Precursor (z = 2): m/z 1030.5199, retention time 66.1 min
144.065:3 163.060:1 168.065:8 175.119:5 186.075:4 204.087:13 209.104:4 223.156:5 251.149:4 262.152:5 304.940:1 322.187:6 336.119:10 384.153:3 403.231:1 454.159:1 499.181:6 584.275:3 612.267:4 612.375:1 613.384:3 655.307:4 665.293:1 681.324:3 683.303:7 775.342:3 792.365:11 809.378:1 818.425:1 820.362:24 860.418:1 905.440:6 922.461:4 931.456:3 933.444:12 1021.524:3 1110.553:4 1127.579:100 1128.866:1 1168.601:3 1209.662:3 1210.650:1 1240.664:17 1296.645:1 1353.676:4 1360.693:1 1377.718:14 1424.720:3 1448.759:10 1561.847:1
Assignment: DGYYLAHIPVANQNLESR, high
Formula: C91H138N26O29; Explained intensity: 79%; Protein match: Complement component C3 (DPMN_128616, A0A9D4H4B5); Observed mass: 2059.025 Da
Fragment ions: y1 175.12, y2 262.15, y7 860.42, y8 931.46, y10 1127.58, y11 1240.66, y12 1377.72, y13 1448.76, y14 1561.85, b3 336.12, b4 499.18, b5 612.27, b6 683.30, b7 820.36, b8 933.44, y10-NH3 1110.55, y12-NH3 1360.69, b6-H2O 665.29, b12-H2O 1296.65, a5 584.28, a6 655.31, a7 792.37, int. AH 209.10, int. HI-CO 223.16, int. HI 251.15, int. LAH 322.19, int. GYY 384.15

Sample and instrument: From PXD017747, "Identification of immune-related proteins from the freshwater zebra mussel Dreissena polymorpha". The analysed material came from Dreissena polymorpha. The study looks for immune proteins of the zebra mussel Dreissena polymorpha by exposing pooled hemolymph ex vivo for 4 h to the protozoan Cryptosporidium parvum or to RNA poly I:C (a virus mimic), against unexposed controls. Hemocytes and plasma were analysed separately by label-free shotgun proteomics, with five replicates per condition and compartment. Enzyme: trypsin. Acquired on Q Exactive HF.